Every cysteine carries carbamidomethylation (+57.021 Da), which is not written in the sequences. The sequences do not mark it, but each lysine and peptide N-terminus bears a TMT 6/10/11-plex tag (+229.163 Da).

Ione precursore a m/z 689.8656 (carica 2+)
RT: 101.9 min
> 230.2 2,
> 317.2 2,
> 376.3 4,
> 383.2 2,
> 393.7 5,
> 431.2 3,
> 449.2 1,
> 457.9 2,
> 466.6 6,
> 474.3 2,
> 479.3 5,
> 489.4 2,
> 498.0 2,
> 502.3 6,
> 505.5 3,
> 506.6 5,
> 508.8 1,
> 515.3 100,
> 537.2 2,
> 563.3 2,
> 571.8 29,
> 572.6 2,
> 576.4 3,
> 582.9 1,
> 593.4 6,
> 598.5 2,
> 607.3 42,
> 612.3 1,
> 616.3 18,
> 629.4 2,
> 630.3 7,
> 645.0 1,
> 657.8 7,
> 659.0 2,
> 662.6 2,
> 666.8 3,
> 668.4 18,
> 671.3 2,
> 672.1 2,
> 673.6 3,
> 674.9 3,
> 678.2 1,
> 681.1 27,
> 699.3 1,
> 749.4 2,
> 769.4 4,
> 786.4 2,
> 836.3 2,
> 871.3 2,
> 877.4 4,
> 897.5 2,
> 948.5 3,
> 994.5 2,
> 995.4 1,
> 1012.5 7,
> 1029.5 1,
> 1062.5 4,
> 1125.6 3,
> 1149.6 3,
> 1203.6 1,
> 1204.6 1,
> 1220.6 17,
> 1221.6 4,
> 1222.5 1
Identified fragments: 515.3 -> b7^2, 607.3 -> b9^2, 571.8 -> b8^2, 681.1 -> precursor-18^2, 1012.5 -> b7-17, 630.3 -> b4, 502.3 -> b3, 593.4 -> y5, 877.4 -> y7, 1062.5 -> y9, 769.4 -> b5-17, 1125.6 -> b8-17, 948.5 -> y8, 431.2 -> b2, 749.4 -> y6, 786.4 -> b5, 1029.5 -> b7
Top hit: SNAQRQDIAF
Estimated confidence: 99%
Not ruled out: none in contention
Formula: C56[13C]4H96N17[15N]O19 | Theoretical neutral mass: 1377.7204 Da | Precursor mass error: -2.7 ppm | Backbone bonds with an ion: 8 of 9 | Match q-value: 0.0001 | Protein: Annexin A2 (Anxa2, Q07936) | Location: 64-73 | Protein's organism: Rattus norvegicus | Precursor neutral mass: 1377.717 Da | Specificity: one end was not made by the enzyme

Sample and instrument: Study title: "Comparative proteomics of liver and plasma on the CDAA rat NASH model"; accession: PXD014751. Source species: Rattus norvegicus. Sample conditions: strain: Han Wistar (RjHan:WI); time: 12 weeks on diet; diet: CDAA and CSAA animals mixed in one TMT plex. The proteins were cleaved with trypsin. Mass spectrometer Orbitrap Fusion Lumos, fragmentation CID. Fragment masses are of low resolution, good to about 0.5 m/z.